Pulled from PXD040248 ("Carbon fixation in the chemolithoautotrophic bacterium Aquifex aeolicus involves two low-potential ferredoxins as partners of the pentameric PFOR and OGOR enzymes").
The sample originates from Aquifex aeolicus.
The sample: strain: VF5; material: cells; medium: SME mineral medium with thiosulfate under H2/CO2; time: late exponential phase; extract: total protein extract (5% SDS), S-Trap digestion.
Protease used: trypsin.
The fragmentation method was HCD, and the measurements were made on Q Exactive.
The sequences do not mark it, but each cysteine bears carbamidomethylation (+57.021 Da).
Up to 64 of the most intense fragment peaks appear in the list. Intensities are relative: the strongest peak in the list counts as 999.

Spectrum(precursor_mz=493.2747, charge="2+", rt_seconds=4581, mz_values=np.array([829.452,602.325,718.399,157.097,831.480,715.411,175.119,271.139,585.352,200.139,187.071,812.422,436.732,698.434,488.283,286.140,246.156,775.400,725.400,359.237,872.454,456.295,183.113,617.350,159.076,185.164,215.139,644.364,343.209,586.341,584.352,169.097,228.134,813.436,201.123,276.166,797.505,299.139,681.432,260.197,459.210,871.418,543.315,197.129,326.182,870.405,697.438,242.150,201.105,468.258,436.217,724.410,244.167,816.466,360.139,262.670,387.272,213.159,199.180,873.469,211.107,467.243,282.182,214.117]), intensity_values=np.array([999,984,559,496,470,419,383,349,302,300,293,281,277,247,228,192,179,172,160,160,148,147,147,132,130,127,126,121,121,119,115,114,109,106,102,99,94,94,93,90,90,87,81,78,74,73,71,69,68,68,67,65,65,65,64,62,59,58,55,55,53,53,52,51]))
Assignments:
175.12,y1 +R
246.16,y2 +A
359.24,y3 +L
488.28,y4 +E
602.33,y5 +N
715.41,y6 +L
829.45,y7 +N
157.10,b2 +GV
271.14,b3 +N
812.42,y7-NH3
Peptide candidates:
  GVNLNELAR | 99%
Molecular formula: C41H72N14O14; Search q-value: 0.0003; Neutral mass: 984.535 Da; Termini: one end was not made by the enzyme